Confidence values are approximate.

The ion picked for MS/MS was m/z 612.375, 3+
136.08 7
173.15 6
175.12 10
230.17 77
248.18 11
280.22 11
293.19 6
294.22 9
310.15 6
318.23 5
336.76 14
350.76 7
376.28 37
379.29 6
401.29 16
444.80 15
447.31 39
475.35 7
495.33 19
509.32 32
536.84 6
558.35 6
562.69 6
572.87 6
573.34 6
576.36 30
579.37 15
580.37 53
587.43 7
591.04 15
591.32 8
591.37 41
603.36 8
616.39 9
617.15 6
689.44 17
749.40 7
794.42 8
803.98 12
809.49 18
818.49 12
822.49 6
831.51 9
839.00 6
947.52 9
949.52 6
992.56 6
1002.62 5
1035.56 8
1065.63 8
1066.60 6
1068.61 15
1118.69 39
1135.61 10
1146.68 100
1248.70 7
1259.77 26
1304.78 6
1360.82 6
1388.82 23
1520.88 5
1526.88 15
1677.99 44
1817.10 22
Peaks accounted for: 230.17: intact tag, 294.22: b1++, 350.76: b2++, 376.28: y1, 401.29: b3++, 444.80: b4++, 447.31: y2, 509.32: b5++, 558.35: y3-H2O, 576.36: y3, 587.43: b1, 689.44: y4, 818.49: y5, 947.52: y6, 1118.69: a6, 1135.61: y8, 1146.68: b6, 1248.70: y9, 1259.77: b7, 1360.82: a8, 1388.82: b8
Matches:
1) [+229.1629]-K[+229.1629]LTSEEIEAK[+229.1629] (confidence 0.99)
Intensity explained: 51% | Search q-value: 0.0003 | Observed mass: 1834.103 Da | Order not fixed by the main ion series: none

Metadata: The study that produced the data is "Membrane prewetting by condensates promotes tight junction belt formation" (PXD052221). The analysed material came from Canis lupus familiaris. Recorded for this sample: strain: MDCK-II. Peptides were generated by digestion with trypsin. The peptides were measured on Orbitrap Fusion Lumos.